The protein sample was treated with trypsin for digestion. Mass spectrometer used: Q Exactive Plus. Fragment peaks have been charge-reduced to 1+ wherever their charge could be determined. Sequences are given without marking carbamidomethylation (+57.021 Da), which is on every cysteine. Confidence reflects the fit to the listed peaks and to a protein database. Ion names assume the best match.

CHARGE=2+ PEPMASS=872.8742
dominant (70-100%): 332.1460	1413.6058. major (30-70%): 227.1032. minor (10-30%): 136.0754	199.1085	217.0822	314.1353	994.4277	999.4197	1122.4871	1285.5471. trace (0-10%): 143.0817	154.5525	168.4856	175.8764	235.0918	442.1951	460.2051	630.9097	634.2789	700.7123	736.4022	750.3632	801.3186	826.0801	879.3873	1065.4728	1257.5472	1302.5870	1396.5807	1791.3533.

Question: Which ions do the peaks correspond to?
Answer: {"332.1460": "y3", "1413.6058": "b14", "227.1032": "int(PE)", "1285.5471": "b13", "199.1085": "int(PT)", "1122.4871": "b12", "217.0822": "y2-H2O", "994.4277": "b10", "314.1353": "y3-H2O", "136.0754": "imm(Y)", "442.1951": "y4-H2O", "1396.5807": "b14-NH3", "879.3873": "b9", "235.0918": "y2", "1065.4728": "b11", "634.2789": "b13-H2O++", "750.3632": "b8", "143.0817": "b2", "460.2051": "y4", "1257.5472": "a13"}

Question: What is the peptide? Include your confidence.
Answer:
* AAASNPTHEDAGYQPES (99%)

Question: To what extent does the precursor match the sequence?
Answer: Calc. m/z 872.8741, error +0.1 ppm.

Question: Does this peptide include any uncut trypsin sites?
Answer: No missed cleavages.

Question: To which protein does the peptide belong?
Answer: Ribonuclease H (rnhA, A0A7H8U8W2), residues 176 to 192.

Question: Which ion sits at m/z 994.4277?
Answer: For m/z 994.4277, the assignment is b10: the first 10 residues (AAASNPTHED), charge 1+.